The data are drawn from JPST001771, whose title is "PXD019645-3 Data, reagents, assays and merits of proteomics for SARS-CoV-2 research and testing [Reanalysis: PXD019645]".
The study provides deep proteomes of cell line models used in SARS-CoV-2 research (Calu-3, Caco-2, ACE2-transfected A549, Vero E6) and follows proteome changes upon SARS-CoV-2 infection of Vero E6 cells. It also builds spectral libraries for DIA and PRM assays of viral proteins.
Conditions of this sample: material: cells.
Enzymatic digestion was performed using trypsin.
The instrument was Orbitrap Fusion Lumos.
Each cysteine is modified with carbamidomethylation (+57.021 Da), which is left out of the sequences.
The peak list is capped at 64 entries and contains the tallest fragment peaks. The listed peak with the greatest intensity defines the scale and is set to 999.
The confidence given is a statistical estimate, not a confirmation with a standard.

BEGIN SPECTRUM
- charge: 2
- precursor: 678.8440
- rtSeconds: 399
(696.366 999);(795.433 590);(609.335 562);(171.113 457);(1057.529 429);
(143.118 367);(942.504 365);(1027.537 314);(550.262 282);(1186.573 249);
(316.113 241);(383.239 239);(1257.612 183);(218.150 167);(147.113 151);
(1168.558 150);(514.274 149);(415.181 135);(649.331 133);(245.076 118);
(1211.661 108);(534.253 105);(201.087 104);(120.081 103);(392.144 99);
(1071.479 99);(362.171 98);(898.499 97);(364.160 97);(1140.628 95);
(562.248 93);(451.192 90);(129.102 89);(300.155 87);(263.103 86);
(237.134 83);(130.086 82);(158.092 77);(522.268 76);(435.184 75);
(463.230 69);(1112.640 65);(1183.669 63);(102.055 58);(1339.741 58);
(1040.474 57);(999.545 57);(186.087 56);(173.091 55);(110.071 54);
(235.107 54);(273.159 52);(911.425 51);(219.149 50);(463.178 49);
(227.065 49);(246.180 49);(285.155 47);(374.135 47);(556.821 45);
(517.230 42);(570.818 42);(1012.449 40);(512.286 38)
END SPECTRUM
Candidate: VAEDFVSPEHVK - very strong
Modifications: none; Chemical formula: C61H93N15O20; Theoretical neutral mass: 1355.6721 Da; Precursor error: +1.0 ppm; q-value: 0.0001; Measured neutral mass: 1355.673 Da
Ions assigned: immonium E at 102.055, immonium H at 110.071, immonium F at 120.081, y1-H2O+ at 129.102, y1-NH3+ at 130.086, a2+ at 143.118, y1+ at 147.113, b2+ at 171.113, internal-AE-CO at 173.091, internal-AE at 201.087, internal-ED-H2O at 227.065, internal-DF-CO at 235.107, internal-HV at 237.134, internal-ED at 245.076, y2+ at 246.180, internal-DF at 263.103, b3+ at 300.155, internal-AED at 316.113, internal-DFV at 362.171, internal-PEH at 364.160, internal-EDF-H2O at 374.135, y3+ at 383.239, internal-EDF at 392.144, b4+ at 415.181, internal-SPEH at 451.192, internal-PEHV at 463.230, y4+ at 512.286, a5+ at 534.253, b5+ at 562.248, y5+ at 609.335, y6+ at 696.366, y7+ at 795.433, y8+ at 942.504, y9+ at 1057.529, y10-H2O+ at 1168.558, y10+ at 1186.573, y11+ at 1257.612